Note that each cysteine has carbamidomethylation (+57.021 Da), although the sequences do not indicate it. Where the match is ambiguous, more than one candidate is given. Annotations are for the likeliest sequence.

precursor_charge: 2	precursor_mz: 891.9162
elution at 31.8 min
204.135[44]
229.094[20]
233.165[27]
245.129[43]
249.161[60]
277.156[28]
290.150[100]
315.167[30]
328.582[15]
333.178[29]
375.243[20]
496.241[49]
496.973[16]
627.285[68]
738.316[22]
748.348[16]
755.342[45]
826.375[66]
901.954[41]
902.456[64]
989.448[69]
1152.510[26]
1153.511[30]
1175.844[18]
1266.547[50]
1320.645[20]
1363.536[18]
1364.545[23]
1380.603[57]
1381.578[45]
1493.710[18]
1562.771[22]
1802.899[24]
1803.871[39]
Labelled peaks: 204.135 -> y2, 333.178 -> y3, 496.241 -> y4, 627.285 -> y5, 755.342 -> y6, 826.375 -> y7, 989.448 -> y8, 1152.510 -> y9, 1266.547 -> y10, 1380.603 -> y11, 290.150 -> b3, 315.167 -> y3-H2O, 738.316 -> y6-NH3, 229.094 -> internal NN, 1153.511 -> y9 13C
Interpretation: AAFLNNYYAQMYEGK (confidence 0.99)
Mods: none | Formula: C82H115N19O24S | Calculated mass: 1781.8083 Da | Mass error: +5.3 ppm | Bond coverage: 11 of 14 | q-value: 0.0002 | Observed mass: 1781.818 Da | Residues the ladder does not order: A1-F3, G14-K15

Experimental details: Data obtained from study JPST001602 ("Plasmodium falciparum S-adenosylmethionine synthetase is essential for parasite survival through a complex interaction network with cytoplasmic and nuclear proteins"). The sample: organism: Plasmodium falciparum; strain: NF54; extract: streptavidin pull-down of biotinylated proteins; method: nanoLC-MS/MS Orbitrap Exploris 480 DDA positive mode. Proteins were cut into peptides with trypsin. The experiment used HCD for fragmentation.